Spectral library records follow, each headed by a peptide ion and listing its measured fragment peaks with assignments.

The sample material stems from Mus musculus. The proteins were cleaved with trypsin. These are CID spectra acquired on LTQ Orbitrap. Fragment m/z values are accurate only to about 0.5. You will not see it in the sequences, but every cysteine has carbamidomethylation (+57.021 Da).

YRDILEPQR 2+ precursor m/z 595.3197
586.9/100
790.5/95 b6
400.3/66 y3
503.0/55
578.0/39
791.6/37 b6 isotope
755.5/31 y6
870.6/20 y7
754.8/17
585.6/16
435.3/15 b3
661.5/14 b5
487.9/14
577.0/13
401.3/13 y3 isotope
756.4/13 y6 isotope
1015.6/12 b8
493.8/11
762.6/11
642.4/10 y5
529.3/10 y4
792.5/10
871.6/10 y7 isotope
579.0/10
550.2/9
574.4/9
564.6/8
303.3/8 y2
383.4/8
852.6/8 y7-H2O
568.4/8
732.9/7
903.6/7
846.6/7
320.3/7 b2
831.5/7
338.3/7
567.5/7
418.4/6 b3-NH3
662.5/6 b5 isotope
494.5/6
1016.6/6 b8 isotope
436.3/5 b3 isotope
569.5/5
575.1/5
700.9/5
1033.7/5
531.4/5
746.2/5
765.6/5
582.6/5
633.3/5
382.4/5 y3-H2O
226.0/5
691.5/5
587.9/4
479.1/4
853.6/4
563.0/4
551.3/4
757.5/4
773.0/4
452.3/4
872.6/4
Chance of being right: 99%